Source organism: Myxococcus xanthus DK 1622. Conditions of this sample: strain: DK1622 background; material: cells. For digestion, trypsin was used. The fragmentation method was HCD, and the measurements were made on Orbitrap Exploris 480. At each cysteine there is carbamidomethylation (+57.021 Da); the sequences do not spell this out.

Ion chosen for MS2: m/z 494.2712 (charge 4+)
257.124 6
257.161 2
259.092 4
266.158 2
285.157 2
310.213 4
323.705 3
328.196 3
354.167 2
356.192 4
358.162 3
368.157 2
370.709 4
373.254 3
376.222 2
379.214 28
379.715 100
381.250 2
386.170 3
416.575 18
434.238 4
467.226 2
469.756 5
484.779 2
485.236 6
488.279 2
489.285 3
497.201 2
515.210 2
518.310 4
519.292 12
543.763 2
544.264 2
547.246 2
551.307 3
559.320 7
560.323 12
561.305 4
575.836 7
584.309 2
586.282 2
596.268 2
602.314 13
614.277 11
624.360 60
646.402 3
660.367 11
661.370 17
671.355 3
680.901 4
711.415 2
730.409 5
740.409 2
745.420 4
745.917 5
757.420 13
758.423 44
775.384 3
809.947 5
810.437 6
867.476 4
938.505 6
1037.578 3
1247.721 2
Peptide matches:
  AGGAVEEIPLVAHKPESAAK (confidence 0.99)
Mods: none
Chemical formula: C87H144N24O28
Monoisotopic mass: 1973.0582 Da
Precursor error: -1.3 ppm
Share of listed intensity explained: 42%
Bonds covered: 12 of 19
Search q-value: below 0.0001
Protein: Large ribosomal subunit protein uL15 (rplO, Q1D756)
Neutral mass: 1973.056 Da
Fragment assignments: 376.222 is y4, 602.314 is y6, 730.409 is y7, 867.476 is y8, 434.238 is y8 2+, 938.505 is y9, 469.756 is y9 2+, 1037.578 is y10, 519.292 is y10 2+, 575.836 is y11 2+, 1247.721 is y12, 624.360 is y12 2+, 416.575 is y12 3+, 680.901 is y13 2+, 745.420 is y14 2+, 809.947 is y15 2+, 257.124 is b4, 356.192 is b5, 485.236 is b6, 614.277 is b7, 584.309 is y6-H2O, 467.226 is b6-H2O, 596.268 is b7-H2O, 328.196 is a5, 586.282 is a7, 285.157 is int. GGAV, 310.213 is int. PLV, 358.162 is int. VEE, 381.250 is int. PLVA, 518.310 is int. PLVAH, 646.402 is int. PLVAHK, 745.917 is y14 2+ isotope